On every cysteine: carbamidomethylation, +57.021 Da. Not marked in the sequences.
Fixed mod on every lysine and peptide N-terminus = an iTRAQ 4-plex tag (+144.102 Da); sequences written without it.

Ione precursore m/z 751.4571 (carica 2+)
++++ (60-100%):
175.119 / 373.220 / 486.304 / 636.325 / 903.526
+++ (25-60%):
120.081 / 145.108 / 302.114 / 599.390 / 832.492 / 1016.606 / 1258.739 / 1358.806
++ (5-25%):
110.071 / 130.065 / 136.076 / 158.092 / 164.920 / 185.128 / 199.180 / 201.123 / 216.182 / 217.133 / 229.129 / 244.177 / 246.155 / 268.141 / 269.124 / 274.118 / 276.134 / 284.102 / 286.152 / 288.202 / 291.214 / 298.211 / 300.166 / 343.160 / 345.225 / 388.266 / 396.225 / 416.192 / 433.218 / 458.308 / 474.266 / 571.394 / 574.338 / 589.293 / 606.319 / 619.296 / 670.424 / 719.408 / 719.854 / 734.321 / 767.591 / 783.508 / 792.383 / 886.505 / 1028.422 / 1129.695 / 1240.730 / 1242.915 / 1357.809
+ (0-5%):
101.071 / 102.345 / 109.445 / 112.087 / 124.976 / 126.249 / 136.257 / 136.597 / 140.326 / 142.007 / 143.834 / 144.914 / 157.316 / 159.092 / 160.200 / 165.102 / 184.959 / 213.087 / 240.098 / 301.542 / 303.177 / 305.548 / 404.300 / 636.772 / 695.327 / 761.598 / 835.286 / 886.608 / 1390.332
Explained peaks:
ion	m/z
y1 +R	175.119
y2 +A	246.155
y6	606.319
y7 +I	719.408
y8 +L	832.492
y9 +A	903.526
y10 +I	1016.606
y11 +L	1129.695
y12 +E	1258.739
b1 +V	244.177
b2 +E	373.220
b3 +L	486.304
b4 +I	599.390
b5 +A	670.424
b6 +L	783.508
y1-NH3	158.092
y2-NH3	229.129
y3-NH3	300.166
y6-NH3	589.293
y9-NH3	886.505
y12-H2O	1240.730
a1	216.182
a2	345.225
a3	458.308
a4	571.394
internal IA	185.128
internal IS	201.123
internal LIA	298.211
immonium R-NH3	112.087
tag ion	145.108
Peptide candidates: {"VELIALISTTAAR": "99%"}
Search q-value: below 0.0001 | Neutral mass: 1500.900 Da

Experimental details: Source species: Mus musculus. Experimental condition: material: sperm; itraq mix: Cmtm4 knockout and wild type. Proteins were cut into peptides with trypsin. Spectra from Q Exactive.